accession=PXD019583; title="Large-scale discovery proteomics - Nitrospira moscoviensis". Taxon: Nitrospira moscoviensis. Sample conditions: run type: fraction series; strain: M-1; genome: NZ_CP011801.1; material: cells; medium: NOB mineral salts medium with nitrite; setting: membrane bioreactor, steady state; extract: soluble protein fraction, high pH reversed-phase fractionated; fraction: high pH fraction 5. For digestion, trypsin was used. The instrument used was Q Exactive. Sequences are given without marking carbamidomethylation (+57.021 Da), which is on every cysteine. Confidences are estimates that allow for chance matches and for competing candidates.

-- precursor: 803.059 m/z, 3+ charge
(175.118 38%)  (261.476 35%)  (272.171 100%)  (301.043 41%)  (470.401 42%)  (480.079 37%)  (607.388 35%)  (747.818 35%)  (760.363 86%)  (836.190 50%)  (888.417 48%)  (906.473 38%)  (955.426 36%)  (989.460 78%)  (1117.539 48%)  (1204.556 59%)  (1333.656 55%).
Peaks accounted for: y1 175.12, y6 760.36, y7 888.42, y8 989.46, y9 1117.54, y10 1204.56
Best hit: TGKGTVSTDSGVLSQTQYSFSTR, 0.90
Modifications: none; Theoretical neutral mass: 2406.1663 Da; Bond coverage: 6 of 22; Protein match: Osmotically inducible, stress-inducible membrane protein (osmC, A0A0K2GCW1); Residues: 15-37